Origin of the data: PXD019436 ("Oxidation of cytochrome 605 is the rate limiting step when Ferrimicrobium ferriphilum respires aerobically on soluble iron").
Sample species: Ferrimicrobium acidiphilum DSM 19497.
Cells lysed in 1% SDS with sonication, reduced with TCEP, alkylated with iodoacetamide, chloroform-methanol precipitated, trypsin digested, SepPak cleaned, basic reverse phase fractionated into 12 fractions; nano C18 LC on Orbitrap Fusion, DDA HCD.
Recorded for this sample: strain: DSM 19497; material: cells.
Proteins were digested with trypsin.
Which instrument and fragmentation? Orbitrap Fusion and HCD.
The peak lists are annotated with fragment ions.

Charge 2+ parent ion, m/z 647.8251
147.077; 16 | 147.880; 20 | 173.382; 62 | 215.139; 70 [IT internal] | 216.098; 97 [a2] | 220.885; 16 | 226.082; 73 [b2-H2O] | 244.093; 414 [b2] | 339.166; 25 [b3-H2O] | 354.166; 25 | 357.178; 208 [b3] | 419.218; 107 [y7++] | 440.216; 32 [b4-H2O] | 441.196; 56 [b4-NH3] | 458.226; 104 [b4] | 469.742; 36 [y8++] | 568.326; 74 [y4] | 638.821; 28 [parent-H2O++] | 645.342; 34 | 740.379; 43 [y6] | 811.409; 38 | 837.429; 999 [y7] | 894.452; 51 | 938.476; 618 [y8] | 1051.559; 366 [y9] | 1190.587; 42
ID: NEITPGN[+0.9840]FVFR
Confidence: probable, 95%
Chemical formula: C59H87N15O18; Explained intensity: 92%; Cleavages seen: 5 of 10; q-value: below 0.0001; Source protein: Glycine--tRNA ligase (glyQS, A0A0D8FUN0); Measured neutral mass: 1293.636 Da